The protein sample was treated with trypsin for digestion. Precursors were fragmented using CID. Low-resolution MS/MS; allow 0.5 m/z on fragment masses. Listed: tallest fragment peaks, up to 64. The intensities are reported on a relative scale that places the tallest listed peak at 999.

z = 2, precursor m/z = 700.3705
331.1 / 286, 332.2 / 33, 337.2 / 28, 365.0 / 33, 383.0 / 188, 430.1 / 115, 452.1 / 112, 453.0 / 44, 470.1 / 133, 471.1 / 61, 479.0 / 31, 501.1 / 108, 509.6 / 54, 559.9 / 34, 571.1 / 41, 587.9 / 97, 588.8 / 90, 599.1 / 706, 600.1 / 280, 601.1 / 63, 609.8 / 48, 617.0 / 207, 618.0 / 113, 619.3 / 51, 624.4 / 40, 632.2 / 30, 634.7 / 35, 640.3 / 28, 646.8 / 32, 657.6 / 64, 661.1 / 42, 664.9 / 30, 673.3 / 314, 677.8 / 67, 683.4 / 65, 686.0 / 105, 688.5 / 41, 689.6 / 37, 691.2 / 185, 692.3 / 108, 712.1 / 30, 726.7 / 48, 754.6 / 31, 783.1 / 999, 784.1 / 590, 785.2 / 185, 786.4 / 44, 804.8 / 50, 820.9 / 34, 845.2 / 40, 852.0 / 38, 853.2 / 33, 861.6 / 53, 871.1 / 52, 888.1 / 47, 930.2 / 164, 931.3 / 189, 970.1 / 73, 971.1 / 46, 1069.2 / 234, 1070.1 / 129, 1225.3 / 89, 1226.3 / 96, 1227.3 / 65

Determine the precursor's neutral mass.
1398.726 Da, the result of (m/z minus 1.00728) times 2.

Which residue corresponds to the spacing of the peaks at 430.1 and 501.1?
For a gap of 71.0, the match is alanine (A), with residue mass 71.0.

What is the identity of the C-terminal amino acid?
Arginine (R).

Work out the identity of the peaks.
y3 331.1, b4-H2O 365.0, b4 383.0, y4 430.1, b5-H2O 452.1, b5 470.1, y5 501.1, b6-H2O 599.1, b6 617.0, y7 686.0, precursor-H2O++ 691.2, y8 783.1, y8 M+1 784.1, y9 930.2, b10 970.1, b10 M+1 971.1, b11 1069.2, b11 M+1 1070.1, b13 1225.3

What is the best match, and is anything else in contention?
(pyro)-QLSASFPGQAVGVR - confident

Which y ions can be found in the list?
y3, y4, y5, y7, y8 and y9.

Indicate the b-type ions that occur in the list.
b4, b5, b6, b10, b11 and b13.

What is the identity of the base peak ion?
Peak at m/z 783.1, assigned y8: the last 8 residues (PGQAVGVR), charge 1+.